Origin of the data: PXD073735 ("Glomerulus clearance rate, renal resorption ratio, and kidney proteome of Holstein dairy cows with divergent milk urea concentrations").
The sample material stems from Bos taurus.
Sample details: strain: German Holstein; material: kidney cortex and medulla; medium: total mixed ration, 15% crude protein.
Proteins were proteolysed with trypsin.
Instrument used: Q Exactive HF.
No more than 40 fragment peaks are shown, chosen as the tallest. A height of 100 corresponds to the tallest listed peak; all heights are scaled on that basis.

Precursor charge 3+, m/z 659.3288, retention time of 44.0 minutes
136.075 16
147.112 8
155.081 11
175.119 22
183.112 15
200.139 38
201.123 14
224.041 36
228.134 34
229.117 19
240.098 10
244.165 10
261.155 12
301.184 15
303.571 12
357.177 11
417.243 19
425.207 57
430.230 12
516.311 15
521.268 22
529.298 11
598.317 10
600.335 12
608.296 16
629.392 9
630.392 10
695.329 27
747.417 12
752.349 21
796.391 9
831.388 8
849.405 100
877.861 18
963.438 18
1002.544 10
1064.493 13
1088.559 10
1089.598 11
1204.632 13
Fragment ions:
mz,ion
175.119,y_1
521.268,y_5
608.296,y_6
695.329,y_7
752.349,y_8
849.405,y_9
425.207,y_9^2
963.438,y_10
1064.493,y_11
228.134,b_2
357.177,b_3
598.317,b_5
831.388,y_9-H2O
796.391,b_8-NH3
200.139,a_2
155.081,int(PG)
183.112,int(TV-H2O)
201.123,int(TV)
Interpretation: NLEQLGGTVTNPGSSGTTSR (very high)
Calculated monoisotopic mass: 1974.9607 Da
Error: +2.0 ppm
Explained intensity: 60%
Cleavages seen: 11 of 19
Residues the ladder does not order: N1-L2, Q4-L5, G6-V9, G16-S19